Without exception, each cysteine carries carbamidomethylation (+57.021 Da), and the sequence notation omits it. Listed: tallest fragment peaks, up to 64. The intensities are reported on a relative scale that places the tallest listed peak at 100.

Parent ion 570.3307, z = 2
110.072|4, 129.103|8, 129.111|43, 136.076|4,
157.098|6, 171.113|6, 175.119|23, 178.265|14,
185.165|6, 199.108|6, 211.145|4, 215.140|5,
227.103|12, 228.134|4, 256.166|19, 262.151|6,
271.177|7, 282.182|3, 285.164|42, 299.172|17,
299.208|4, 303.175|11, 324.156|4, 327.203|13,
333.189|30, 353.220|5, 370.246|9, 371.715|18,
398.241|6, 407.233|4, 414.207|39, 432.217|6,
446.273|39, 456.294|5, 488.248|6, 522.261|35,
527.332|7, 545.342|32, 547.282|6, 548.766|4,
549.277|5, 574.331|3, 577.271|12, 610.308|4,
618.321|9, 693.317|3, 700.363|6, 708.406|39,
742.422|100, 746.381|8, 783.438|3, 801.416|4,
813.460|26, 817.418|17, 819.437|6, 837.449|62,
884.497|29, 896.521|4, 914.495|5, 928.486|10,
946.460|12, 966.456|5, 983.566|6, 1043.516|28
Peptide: GVVAAPASQLAR (firm)
PTMs: none
Chemical formula: C49H86N16O15
Error: +0.9 ppm
Matched intensity: 29%
Bonds covered: 6 of 11
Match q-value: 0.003
Cleavage: one end was not made by the enzyme
Order not shown by the fragments: G1-V2, P6-A7, S8-A11
Peaks accounted for: 742.422 y7 | 884.497 y9 | 813.460 y8 | 175.119 y1 | 256.166 b3 | 371.715 y7 2+ | 327.203 b4 | 370.246 a5 | 129.103 a2 | 983.566 y10 | 157.098 b2 | 398.241 b5 | 407.233 y8 2+ | 299.208 a4 | 574.331 y5

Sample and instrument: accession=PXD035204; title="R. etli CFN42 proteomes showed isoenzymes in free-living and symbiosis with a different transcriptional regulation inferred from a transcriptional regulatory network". The biological material was derived from Rhizobium etli CFN 42. Digested with trypsin. Fragment spectra were generated by HCD and measured on LTQ.